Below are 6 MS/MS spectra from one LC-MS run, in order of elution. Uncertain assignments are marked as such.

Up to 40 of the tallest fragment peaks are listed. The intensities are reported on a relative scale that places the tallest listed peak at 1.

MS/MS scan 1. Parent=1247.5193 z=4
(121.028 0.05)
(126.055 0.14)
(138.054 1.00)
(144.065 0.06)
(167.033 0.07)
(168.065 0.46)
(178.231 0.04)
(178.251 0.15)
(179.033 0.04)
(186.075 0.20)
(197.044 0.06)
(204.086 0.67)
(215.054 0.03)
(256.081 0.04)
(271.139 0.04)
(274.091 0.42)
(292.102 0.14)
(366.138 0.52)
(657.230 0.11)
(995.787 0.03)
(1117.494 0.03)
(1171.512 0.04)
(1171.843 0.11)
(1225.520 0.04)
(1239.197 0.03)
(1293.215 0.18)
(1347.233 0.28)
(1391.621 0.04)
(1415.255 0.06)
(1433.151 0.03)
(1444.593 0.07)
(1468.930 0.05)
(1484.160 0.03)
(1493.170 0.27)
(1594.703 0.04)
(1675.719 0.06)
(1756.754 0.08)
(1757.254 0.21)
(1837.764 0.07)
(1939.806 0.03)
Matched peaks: none made
Peptide call: unassigned

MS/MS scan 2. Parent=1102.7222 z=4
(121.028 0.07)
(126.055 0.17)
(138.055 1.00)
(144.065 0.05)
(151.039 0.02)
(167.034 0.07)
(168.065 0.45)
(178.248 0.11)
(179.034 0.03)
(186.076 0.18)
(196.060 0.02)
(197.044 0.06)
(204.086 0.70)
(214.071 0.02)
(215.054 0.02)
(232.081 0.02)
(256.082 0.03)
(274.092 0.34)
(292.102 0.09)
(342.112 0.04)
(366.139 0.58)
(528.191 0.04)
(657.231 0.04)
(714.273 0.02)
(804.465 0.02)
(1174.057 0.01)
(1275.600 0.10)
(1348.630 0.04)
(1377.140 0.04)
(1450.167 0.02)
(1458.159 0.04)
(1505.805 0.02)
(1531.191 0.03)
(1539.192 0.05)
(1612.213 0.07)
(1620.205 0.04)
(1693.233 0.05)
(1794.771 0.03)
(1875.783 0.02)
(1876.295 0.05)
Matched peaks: none made
Peptide call: no peptide assigned

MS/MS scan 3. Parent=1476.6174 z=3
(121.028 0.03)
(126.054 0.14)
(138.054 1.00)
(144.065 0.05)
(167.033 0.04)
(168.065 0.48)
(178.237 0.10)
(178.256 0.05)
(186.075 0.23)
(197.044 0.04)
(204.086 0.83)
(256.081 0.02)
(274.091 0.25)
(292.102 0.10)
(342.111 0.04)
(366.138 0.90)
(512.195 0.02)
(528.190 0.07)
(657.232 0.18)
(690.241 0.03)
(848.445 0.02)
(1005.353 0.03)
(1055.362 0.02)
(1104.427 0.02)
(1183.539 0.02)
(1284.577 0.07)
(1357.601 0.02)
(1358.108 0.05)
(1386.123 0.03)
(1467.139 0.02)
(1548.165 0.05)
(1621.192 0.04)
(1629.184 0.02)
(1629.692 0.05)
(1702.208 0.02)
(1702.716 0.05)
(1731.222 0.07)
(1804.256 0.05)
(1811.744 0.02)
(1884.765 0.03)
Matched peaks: none made
Peptide call: no peptide assigned

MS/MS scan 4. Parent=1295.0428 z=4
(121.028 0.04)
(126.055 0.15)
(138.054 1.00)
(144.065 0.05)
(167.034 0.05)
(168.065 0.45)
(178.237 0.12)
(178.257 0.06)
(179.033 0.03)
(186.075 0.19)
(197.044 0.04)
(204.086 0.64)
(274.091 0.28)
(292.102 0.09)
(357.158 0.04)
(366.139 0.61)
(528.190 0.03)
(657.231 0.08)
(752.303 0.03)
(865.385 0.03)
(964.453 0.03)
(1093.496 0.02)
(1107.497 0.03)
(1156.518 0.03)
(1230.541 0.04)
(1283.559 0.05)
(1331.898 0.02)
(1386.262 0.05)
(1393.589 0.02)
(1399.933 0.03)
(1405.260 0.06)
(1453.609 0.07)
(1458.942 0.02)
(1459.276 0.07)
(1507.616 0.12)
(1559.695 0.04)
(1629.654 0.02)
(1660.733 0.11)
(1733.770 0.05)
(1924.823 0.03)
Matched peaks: none made
Peptide call: no peptide assigned

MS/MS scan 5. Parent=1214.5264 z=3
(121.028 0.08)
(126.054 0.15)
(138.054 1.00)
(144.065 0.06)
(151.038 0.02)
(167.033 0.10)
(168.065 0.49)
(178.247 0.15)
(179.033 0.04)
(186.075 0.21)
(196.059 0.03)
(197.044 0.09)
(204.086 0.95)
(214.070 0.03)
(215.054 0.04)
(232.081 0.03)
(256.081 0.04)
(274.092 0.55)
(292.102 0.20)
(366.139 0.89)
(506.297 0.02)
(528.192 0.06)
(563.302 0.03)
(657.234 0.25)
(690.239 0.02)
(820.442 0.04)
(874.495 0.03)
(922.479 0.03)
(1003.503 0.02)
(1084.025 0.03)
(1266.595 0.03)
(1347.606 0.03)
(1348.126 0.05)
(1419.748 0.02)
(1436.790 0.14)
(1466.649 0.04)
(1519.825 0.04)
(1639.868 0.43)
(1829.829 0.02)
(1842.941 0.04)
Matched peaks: none made
Peptide call: unknown

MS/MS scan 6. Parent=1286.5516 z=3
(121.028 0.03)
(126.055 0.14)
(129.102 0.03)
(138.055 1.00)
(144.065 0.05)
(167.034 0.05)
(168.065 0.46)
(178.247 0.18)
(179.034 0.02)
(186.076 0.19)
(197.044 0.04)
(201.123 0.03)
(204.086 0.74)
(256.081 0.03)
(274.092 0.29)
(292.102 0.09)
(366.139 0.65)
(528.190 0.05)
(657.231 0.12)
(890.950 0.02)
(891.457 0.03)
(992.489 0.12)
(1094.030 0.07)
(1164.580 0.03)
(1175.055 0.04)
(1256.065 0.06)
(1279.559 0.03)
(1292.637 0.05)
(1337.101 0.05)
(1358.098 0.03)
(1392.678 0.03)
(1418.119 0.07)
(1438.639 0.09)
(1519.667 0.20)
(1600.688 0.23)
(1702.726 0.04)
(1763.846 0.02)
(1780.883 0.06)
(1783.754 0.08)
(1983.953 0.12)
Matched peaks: none made
Peptide call: no reliable match

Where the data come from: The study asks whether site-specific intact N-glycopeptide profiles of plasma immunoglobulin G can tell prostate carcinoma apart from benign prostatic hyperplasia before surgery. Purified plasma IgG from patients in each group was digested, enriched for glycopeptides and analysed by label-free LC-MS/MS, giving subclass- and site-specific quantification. Sample details: organism: Homo sapiens; material: blood plasma, purified IgG; clinical group: prostate carcinoma; extract: HILIC N-glycopeptide enrichment. Digestion: trypsin. Instrument and fragmentation method: Orbitrap Fusion Lumos, HCD.